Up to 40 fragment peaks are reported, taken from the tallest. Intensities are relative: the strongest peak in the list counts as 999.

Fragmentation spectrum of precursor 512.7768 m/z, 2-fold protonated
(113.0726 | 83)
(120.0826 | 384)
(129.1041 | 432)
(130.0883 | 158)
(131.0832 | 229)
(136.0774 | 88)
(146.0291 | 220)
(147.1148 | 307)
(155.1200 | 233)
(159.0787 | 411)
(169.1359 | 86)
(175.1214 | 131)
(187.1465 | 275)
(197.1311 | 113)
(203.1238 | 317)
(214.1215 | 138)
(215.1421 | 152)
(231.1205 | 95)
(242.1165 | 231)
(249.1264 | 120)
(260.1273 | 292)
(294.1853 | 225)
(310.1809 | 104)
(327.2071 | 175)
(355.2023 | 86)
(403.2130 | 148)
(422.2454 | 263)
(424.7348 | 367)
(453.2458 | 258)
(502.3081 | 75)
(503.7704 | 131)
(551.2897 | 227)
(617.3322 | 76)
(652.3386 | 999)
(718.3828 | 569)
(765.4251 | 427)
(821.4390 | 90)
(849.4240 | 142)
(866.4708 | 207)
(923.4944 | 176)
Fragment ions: y1 = 147.1148, y2 = 294.1853, y4 = 422.2454, y5 = 551.2897, y6 = 652.3386, y7 = 765.4251, y8 = 866.4708, y9 = 923.4944, b2 = 159.0787, b3 = 260.1273, y1-H2O = 129.1041, y1-NH3 = 130.0883, y8-H2O++ = 424.7348, y9-H2O++ = 453.2458, b3-H2O = 242.1165, b4-H2O = 355.2023, a2 = 131.0832, parent-H2O++ = 503.7704, TL-CO internal = 187.1465, TL-H2O internal = 197.1311, TL internal = 215.1421, Imm-F = 120.0826
Matches:
1) TGTLTEGAFK (firm, 99%)
Mods: none | Formula: C45H73N11O16 | Mass error: +15.0 ppm | Intensity explained: 69% | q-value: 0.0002 | Protein match: P-type Cu(+) transporter (RAK27_17005, A0AAW9JU17) | Measured neutral mass: 1023.539 Da

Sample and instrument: Recorded for this sample: material: bacterial cells; medium: meat simulation medium; time: exponential growth phase. Protease used: trypsin. Mass spectrometer: Q Exactive HF-X. Fragmentation method: HCD.